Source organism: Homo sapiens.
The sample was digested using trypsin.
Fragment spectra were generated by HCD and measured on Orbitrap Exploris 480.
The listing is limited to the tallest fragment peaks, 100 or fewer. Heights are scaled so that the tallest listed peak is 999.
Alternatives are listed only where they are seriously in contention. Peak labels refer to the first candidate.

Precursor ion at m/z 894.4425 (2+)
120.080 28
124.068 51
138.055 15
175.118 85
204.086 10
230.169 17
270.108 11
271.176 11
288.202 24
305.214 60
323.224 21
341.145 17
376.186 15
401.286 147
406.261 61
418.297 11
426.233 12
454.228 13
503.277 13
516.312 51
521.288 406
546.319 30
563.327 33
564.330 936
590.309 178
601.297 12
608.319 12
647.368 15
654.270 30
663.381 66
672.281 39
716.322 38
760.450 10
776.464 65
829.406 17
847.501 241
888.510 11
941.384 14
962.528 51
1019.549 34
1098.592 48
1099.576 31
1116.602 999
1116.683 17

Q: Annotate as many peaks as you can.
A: 175.118 = y1, 288.202 = y2, 401.286 = y3, 516.312 = y4, 663.381 = y5, 776.464 = y6, 847.501 = y7, 962.528 = y8, 1019.549 = y9, 1116.602 = y10, 406.261 = b1, 521.288 = b2, 672.281 = b3, 941.384 = b6, 271.176 = y2-NH3, 1098.592 = y10-H2O, 1099.576 = y10-NH3, 503.277 = b2-H2O, 654.270 = b3-H2O, 270.108 = internal PGD, 341.145 = internal PGDA, 376.186 = internal LFD, 454.228 = internal PGDAL, 601.297 = internal PGDALF, 120.080 = imm(F), 305.214 = tag ion

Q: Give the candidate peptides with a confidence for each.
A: [+304.2071]-TDC[+47.9847]PGDALFDLLR
Reliability: 90%